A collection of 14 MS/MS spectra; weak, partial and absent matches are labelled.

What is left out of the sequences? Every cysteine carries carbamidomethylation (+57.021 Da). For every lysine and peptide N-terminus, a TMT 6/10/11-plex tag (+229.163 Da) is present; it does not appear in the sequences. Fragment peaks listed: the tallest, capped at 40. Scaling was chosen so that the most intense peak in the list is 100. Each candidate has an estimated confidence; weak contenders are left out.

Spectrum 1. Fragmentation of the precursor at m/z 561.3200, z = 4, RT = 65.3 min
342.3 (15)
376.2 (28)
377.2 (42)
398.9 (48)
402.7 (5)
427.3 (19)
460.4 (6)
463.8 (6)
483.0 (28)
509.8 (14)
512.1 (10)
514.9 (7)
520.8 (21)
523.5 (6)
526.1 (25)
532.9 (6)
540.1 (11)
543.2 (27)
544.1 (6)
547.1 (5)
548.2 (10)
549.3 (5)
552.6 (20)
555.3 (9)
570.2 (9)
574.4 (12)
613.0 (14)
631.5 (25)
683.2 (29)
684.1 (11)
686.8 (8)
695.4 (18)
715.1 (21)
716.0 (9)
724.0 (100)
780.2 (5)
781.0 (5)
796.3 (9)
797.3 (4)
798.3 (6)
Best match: IVQLLGQNEVDYHQK
Certainty: 99%
Ion assignments:
376.2 y1
398.9 b5++
402.7 y4++
509.8 y6++
520.8 y11+++
548.2 b8++
570.2 b3
574.4 y7++
613.0 b9++
631.5 y8++
683.2 b4
684.1 b4 isotope
695.4 y9++
724.0 y10++
780.2 y11++
796.3 b5
797.3 b5 isotope

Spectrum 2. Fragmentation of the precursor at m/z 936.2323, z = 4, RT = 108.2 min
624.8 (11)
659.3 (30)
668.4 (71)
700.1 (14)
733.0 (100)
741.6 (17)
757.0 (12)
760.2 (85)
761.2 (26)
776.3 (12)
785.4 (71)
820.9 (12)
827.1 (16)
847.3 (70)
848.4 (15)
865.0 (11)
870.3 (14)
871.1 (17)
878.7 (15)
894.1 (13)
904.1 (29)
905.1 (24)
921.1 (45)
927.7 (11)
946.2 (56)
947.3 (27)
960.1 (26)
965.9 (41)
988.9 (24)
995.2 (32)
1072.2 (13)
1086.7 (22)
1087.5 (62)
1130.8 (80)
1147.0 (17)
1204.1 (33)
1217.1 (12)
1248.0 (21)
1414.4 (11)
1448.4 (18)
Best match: DELLGFTDQSFSPEDAESLSVLSVVSPDTAK
Certainty: 90%
Ion assignments:
624.8 b9++
700.1 b4
757.0 b5
760.2 y5
761.2 y5 isotope
785.4 b12++
847.3 y6
848.4 y6 isotope
904.1 b6
946.2 y7
947.3 y7 isotope
1087.5 y19++
1130.8 y20++
1147.0 b19-H2O++
1204.1 y21++
1248.0 y22++
1448.4 b25++

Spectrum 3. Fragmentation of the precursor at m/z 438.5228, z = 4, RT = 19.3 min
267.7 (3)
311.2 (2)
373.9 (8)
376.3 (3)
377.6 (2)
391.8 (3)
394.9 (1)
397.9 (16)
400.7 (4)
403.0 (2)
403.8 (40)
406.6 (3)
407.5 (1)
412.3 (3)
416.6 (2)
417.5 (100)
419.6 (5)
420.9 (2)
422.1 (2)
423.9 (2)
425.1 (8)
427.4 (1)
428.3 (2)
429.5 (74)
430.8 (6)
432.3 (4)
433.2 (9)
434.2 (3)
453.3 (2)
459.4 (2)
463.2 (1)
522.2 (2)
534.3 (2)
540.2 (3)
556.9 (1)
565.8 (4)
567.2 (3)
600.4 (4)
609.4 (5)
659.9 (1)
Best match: RRPPPPLSSTGK
Certainty: 99%
Ion assignments:
376.3 y1
417.5 b5++
433.2 y2
434.2 y2 isotope
565.8 b8++
609.4 b9++

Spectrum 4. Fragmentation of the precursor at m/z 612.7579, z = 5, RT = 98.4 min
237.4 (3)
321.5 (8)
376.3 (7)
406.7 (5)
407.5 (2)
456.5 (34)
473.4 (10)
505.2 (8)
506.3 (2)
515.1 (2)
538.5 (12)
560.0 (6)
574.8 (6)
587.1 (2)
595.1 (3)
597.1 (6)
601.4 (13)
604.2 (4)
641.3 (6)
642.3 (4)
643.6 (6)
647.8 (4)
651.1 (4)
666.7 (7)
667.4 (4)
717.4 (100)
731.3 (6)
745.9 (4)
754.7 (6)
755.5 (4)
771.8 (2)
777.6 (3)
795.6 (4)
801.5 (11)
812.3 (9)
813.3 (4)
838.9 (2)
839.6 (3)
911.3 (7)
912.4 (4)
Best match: IPENEVPTPAKPVTDLTSAPAPK
Certainty: 90%
Ion assignments:
376.3 y1
456.5 b6++
473.4 y2
505.2 b7++
641.3 y4
717.4 y17+++
812.3 b5
813.3 b5 isotope
911.3 b6
912.4 b6 isotope

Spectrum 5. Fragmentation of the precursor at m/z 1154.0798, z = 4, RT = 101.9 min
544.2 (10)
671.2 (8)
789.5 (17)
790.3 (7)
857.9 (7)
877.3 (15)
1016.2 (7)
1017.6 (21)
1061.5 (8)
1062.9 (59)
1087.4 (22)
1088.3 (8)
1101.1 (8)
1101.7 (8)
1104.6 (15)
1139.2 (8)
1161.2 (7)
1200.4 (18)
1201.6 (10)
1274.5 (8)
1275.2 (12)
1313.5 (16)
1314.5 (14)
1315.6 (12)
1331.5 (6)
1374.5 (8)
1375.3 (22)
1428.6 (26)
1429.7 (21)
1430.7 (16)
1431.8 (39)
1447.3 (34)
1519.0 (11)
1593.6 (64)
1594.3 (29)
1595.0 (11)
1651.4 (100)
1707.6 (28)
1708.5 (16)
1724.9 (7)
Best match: NTPETDEALIDPNILSLNILSSGYVHPAQDDRVSFGNDTR
Certainty: 90%
Ion assignments:
544.2 y5-H2O or b8++
671.2 b4
789.5 y14++
857.9 y15++
877.3 y8-H2O
1016.2 b7
1017.6 y18++
1061.5 y19++
1062.9 y29+++
1087.4 b8
1088.3 b8 isotope
1101.1 y30+++
1104.6 y20++
1161.2 y21++
1200.4 b9
1201.6 b9 isotope
1274.5 y23++
1313.5 b10
1314.5 b10 isotope
1331.5 y24++
1374.5 y25++
1428.6 b11
1429.7 b11 isotope
1519.0 b26++
1593.6 y29++
1594.3 b28-NH3++ or b28-H2O++
1707.6 y31++

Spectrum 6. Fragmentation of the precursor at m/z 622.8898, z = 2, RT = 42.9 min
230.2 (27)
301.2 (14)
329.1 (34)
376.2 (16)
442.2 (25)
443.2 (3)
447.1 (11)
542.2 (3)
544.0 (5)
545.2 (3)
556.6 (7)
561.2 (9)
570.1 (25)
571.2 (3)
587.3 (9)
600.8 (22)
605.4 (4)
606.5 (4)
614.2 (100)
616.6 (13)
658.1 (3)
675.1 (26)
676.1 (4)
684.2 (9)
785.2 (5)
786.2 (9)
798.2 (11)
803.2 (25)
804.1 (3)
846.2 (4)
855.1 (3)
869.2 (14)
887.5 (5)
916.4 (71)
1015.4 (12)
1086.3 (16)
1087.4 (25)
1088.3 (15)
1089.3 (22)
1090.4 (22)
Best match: VLQNNAK
Certainty: 99%
Ion assignments:
301.2 a1
329.1 b1
376.2 y1
442.2 b2
443.2 b2 isotope
447.1 y2
542.2 a3
544.0 y3-NH3
561.2 y3
570.1 b3
571.2 b3 isotope
658.1 y4-NH3
675.1 y4
676.1 y4 isotope
684.2 b4
785.2 y5-H2O
786.2 y5-NH3
798.2 b5
803.2 y5
804.1 y5 isotope
869.2 b6
916.4 y6

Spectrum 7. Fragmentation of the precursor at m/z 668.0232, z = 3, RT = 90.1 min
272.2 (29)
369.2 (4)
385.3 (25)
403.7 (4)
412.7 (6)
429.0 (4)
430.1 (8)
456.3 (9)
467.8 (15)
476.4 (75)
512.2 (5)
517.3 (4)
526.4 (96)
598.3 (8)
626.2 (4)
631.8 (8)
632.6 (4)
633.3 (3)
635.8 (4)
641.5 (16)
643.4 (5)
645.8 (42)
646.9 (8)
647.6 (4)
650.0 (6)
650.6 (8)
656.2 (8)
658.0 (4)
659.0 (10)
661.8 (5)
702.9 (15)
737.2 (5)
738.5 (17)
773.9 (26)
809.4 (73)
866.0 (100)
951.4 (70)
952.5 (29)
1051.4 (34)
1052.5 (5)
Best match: SFDSASQVPNAAAAAIPR
Certainty: 90%
Ion assignments:
272.2 y2
385.3 y3
456.3 y4
476.4 y10++
598.3 y6
631.8 b10++
633.3 y13++
702.9 b12++
737.2 b5
738.5 b13++
773.9 b14++
809.4 b15++
866.0 b16++
951.4 y10
1051.4 b8
1052.5 b8 isotope

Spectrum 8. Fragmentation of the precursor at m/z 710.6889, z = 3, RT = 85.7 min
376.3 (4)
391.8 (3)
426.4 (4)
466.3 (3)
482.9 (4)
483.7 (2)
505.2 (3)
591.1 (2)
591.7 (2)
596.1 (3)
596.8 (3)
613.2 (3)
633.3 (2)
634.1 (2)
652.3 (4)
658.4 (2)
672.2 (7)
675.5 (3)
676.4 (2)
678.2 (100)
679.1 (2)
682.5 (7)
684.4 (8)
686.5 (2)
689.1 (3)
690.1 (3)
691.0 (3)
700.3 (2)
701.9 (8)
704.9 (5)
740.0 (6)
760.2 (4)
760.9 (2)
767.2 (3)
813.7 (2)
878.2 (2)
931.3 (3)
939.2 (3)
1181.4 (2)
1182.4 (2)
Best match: ALPRDS(+79.97)LEGDDFEK
Certainty: 99%
Ion assignments:
376.3 y1
391.8 b5++
426.4 b6-H3PO4++
482.9 b7-H3PO4++
505.2 y2
596.1 b8++
633.3 b10-H3PO4++
652.3 y3
678.2 prec-H3PO4+++
682.5 b10++
691.0 b11-H3PO4++
740.0 b11++
767.2 y4
939.2 y6
1181.4 y8
1182.4 y8 isotope

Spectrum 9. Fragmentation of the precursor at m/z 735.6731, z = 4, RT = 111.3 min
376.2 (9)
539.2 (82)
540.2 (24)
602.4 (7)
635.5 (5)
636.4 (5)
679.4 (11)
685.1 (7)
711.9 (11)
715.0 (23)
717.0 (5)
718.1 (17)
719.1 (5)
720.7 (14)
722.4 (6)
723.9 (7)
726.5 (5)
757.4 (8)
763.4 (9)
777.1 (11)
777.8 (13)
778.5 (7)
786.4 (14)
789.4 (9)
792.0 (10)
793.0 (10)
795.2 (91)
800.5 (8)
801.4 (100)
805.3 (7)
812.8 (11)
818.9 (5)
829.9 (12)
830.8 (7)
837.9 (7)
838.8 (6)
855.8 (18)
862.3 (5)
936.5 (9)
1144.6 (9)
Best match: TQAQTIVSVLSTLSNVSLDTIYK
Certainty: 60%
Could also be: another sequence or form - 40%
Ion assignments:
376.2 y1
539.2 y2
540.2 y2 isotope
635.5 y3-NH3
679.4 b11++
685.1 y10++
786.4 b13++
792.0 y12++
829.9 b14++
936.5 b16++
1144.6 b20++

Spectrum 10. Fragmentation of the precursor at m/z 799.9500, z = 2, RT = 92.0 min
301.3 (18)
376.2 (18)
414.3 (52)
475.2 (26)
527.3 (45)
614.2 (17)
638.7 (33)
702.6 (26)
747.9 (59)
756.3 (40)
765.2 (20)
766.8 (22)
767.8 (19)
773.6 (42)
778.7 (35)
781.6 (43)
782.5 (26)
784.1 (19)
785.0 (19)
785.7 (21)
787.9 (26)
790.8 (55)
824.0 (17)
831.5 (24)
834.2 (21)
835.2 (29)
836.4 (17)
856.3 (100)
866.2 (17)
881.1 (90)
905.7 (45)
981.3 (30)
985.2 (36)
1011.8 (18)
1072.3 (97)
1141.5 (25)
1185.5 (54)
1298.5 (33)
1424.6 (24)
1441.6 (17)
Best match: ALLSGYFMQIAR
Certainty: 99%
Ion assignments:
301.3 b1
414.3 b2
527.3 b3
614.2 b4
765.2 y6
790.8 prec-H2O++
834.2 b6
981.3 b7
985.2 y8
1072.3 y9
1185.5 y10
1298.5 y11
1424.6 b11

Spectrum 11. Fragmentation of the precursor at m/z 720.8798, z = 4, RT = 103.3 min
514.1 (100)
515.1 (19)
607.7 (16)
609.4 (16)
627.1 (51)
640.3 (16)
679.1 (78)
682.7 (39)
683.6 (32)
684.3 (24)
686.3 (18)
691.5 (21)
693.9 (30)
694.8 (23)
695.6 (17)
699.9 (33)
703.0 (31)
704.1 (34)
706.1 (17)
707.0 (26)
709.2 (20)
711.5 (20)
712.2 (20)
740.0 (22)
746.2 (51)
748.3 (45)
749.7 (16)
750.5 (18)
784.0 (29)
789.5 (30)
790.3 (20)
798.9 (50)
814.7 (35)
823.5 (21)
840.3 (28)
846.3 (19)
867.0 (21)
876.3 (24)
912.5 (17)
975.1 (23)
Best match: ASGVCIDSESFLTTASIVSVLPQNR
Certainty: 90%
Ion assignments:
514.1 y4
515.1 y4 isotope
627.1 y5
704.1 b5
748.3 b12++
749.7 y14++
798.9 b13++
823.5 y15++
867.0 y16++
912.5 y8
975.1 y18++

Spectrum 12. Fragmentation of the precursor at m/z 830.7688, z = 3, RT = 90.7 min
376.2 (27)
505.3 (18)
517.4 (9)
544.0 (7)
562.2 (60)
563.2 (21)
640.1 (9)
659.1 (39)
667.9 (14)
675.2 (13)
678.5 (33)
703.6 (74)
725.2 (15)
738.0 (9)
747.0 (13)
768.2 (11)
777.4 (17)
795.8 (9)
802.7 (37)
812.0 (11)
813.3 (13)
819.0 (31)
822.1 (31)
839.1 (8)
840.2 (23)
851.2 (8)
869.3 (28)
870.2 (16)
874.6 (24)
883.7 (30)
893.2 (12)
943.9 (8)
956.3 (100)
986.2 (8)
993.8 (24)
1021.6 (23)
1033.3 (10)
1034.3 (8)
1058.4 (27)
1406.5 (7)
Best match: ALGWNYVSTLASEGSYGEK
Certainty: 90%
Ion assignments:
376.2 y1
505.3 y2
517.4 b7++
544.0 y3-H2O
562.2 y3
563.2 y3 isotope
659.1 b10-H2O++
667.9 b10++
703.6 b11++
725.2 y4
738.0 b12-H2O++
747.0 b12++
802.7 b13-H2O++
840.2 b14++
869.3 y6
870.2 y6 isotope
874.6 b15-H2O++
883.7 b15++
993.8 b17++
1033.3 b7
1034.3 b7 isotope
1058.4 b18++

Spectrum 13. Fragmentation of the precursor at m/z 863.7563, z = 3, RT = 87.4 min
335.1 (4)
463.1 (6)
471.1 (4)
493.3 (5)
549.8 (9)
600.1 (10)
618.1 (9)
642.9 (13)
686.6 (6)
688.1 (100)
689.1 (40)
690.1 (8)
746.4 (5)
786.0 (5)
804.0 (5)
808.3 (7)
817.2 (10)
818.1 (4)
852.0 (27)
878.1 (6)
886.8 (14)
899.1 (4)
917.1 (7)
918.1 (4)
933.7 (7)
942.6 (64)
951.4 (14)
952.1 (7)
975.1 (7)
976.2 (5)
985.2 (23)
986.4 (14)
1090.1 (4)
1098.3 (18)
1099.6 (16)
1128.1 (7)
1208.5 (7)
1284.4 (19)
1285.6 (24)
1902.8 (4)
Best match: QIQEGTVLWSQDGTEPQQCR
Certainty: 99%
Ion assignments:
335.1 y2
463.1 y3
471.1 b2
549.8 b8++
642.9 b9++
686.6 b10++
688.1 y5
689.1 y5 isotope
746.4 y12++
817.2 y6
818.1 y6 isotope
852.0 y14++
886.8 b14++
942.6 b15-H2O++
951.4 b15++
975.1 y8
976.2 y8 isotope
985.2 b7
986.4 b7 isotope
1090.1 y9
1098.3 b8
1128.1 b18++
1284.4 b9

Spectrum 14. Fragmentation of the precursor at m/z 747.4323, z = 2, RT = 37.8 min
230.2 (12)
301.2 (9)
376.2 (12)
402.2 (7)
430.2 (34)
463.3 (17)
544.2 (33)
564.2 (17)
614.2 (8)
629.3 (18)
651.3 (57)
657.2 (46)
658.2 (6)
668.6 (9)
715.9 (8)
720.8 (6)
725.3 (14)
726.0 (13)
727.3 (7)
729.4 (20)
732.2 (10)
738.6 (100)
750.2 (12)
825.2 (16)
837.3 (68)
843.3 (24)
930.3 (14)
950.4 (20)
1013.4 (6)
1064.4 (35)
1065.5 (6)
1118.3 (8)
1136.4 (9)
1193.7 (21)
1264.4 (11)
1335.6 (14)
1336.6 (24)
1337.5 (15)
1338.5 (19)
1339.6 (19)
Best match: AENISVSTSK
Certainty: 99%
Ion assignments:
301.2 b1
376.2 y1
402.2 a2
430.2 b2
463.3 y2
544.2 b3
564.2 y3
629.3 a4
651.3 y4
657.2 b4
658.2 b4 isotope
727.3 b5-NH3
732.2 y5-H2O
738.6 prec-H2O++
750.2 y5
825.2 b6-H2O
837.3 y6
843.3 b6
930.3 b7
950.4 y7
1013.4 b8-H2O
1064.4 y8
1065.5 y8 isotope
1118.3 b9
1193.7 y9

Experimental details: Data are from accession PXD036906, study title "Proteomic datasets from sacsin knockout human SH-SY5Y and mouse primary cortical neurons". Sample: Mus musculus. The study asks how loss of sacsin, the protein mutated in the inherited cerebellar ataxia ARSACS, causes cellular deficits. Sacsin knockout and wild type human SH-SY5Y cells and mouse primary cortical neurons were profiled by proteome, phosphoproteome, kinome and surfaceome analyses. The single run here is a TMT-multiplexed primary neuron proteome search result that combines both genotypes. The digesting enzyme was trypsin. Which fragmentation method? CID. Fragment m/z values are accurate only to about 0.5.